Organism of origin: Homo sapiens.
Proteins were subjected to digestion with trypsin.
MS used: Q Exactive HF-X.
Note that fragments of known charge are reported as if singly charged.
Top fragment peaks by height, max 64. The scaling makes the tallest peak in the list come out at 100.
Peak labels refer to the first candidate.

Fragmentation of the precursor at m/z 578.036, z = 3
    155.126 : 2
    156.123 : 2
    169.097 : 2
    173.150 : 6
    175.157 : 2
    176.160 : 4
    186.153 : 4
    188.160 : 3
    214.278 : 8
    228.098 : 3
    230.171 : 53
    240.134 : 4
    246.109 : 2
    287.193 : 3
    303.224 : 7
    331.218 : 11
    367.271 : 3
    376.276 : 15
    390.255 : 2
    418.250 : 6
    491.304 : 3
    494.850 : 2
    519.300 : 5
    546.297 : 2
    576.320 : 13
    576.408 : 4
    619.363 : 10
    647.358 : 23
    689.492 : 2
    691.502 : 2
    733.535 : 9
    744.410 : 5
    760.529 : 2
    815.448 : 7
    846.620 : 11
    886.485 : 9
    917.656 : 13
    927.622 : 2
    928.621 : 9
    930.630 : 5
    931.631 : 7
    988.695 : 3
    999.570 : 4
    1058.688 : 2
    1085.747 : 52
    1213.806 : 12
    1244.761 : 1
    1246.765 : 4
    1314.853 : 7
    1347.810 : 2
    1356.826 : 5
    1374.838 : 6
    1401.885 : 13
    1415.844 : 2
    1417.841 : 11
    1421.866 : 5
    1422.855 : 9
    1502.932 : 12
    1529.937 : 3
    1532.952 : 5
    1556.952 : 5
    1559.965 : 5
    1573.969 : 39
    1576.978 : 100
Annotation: 376.276 is y(1) | 733.535 is y(2) | 367.271 is y(2)²⁺ | 846.620 is y(3) | 917.656 is y(4) | 988.695 is y(5) | 494.850 is y(5)²⁺ | 1085.747 is y(6) | 1213.806 is y(8) | 1314.853 is y(9) | 1401.885 is y(10) | 331.218 is b(1) | 418.250 is b(2) | 519.300 is b(3) | 576.320 is b(4) | 647.358 is b(5) | 744.410 is b(6) | 815.448 is b(7) | 886.485 is b(8) | 999.570 is b(9) | 1356.826 is b(10) | 303.224 is a(1) | 390.255 is a(2) | 491.304 is a(3) | 619.363 is a(5) | 169.097 is AP internal | 228.098 is STG-H2O internal | 240.134 is APA internal | 246.109 is STG internal | 230.171 is intact tag
ID: (tmt)-TSTGAPAAIK(tmt)K(tmt)
Assignment confidence: 0.99
Mods: a TMT 6/10/11-plex tag on the N-terminus, a TMT 6/10/11-plex tag on K10 and a TMT 6/10/11-plex tag on K11
Elemental formula: C69[13C]12H141N16[15N]3O21
Calculated monoisotopic mass: 1731.0863 Da
Protein match: Macrophage-capping protein (CAPG, P40121)
Protein's organism: Homo sapiens
Order not fixed by the main ion series: none